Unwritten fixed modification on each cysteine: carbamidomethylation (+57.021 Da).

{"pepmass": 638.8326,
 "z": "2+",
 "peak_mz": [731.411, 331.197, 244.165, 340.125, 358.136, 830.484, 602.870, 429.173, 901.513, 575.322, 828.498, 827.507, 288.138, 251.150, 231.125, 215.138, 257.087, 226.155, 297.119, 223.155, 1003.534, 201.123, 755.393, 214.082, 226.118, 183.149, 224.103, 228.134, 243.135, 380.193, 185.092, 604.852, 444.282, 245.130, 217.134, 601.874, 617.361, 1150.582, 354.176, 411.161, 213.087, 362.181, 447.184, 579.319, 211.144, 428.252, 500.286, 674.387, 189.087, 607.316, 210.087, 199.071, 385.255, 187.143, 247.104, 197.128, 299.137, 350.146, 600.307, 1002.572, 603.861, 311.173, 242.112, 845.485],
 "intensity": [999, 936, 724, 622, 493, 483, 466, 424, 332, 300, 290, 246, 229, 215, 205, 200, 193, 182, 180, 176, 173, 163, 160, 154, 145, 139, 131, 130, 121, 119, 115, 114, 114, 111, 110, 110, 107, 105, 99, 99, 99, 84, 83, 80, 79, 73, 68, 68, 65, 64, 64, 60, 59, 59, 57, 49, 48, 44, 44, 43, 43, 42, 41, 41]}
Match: [Carbamyl]-SGSTAVGVMISPK
Match confidence: fairly high, 85%
Not ruled out: other - very low, 15%
Chemical formula: C53H93N15O19S | Cleavages seen: 9 of 12 | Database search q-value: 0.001 | Protein's organism: Homo sapiens | Observed mass: 1275.651 Da | Order not fixed by the main ion series: S1-S3, P12-K13
Fragment ions: [(185.092, "int SP"), (189.087, "int ST"), (201.123, "int IS"), (226.155, "y2-H2O"), (228.134, "int AVG"), (244.165, "y2"), (245.130, "int MI"), (247.104, "a3"), (257.087, "b3-H2O"), (288.138, "int GVM"), (331.197, "y3"), (358.136, "b4-H2O"), (429.173, "b5-H2O"), (444.282, "y4"), (447.184, "b5"), (575.322, "y5"), (674.387, "y6"), (731.411, "y7"), (830.484, "y8"), (901.513, "y9"), (1002.572, "y10")]

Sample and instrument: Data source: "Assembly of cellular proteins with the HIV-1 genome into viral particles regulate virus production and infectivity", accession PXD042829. The sample was obtained from Homo sapiens. Peptides were produced with trypsin as the protease. These spectra were measured on Q Exactive. Charge deconvolution was applied to those fragments whose charge was readable.